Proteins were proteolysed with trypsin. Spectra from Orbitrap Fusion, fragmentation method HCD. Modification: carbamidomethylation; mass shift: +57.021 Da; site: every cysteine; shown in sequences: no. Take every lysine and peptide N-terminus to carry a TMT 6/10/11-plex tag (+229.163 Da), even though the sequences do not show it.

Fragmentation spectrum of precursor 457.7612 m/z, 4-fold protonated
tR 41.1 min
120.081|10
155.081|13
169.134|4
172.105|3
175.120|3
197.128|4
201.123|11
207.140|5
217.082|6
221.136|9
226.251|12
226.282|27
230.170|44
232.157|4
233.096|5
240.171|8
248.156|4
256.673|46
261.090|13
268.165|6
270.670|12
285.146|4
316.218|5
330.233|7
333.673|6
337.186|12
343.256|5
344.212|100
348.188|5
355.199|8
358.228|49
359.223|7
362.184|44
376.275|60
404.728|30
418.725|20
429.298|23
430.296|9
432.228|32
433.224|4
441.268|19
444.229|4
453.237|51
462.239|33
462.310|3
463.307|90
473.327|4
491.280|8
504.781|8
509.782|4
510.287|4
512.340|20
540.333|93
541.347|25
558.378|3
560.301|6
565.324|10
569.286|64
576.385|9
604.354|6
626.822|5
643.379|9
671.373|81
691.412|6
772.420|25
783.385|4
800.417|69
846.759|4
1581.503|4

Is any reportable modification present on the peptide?
The answer is no.

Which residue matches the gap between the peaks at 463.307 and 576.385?
It works out to 113.078, which fits leucine or isoleucine (L/I) (residue mass 113.084).

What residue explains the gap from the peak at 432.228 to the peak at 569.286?
With a residue mass of 137.059, histidine (H) matches the gap of 137.058.

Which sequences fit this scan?
SDHPGISITDLSK, probability 99%

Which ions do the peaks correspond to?
376.275 → y1
463.307 → y2
232.157 → y2²⁺
576.385 → y3
691.412 → y4
432.228 → b2
569.286 → b3
285.146 → b3²⁺
333.673 → b4²⁺
362.184 → b5²⁺
418.725 → b6²⁺
462.239 → b7²⁺
626.822 → b10²⁺
558.378 → y3-H2O
453.237 → b7-H2O²⁺
509.782 → b8-H2O²⁺
560.301 → b9-H2O²⁺
268.165 → int. PGI
355.199 → int. PGIS
230.170 → whole tag
510.287 → b8-H2O²⁺ isotope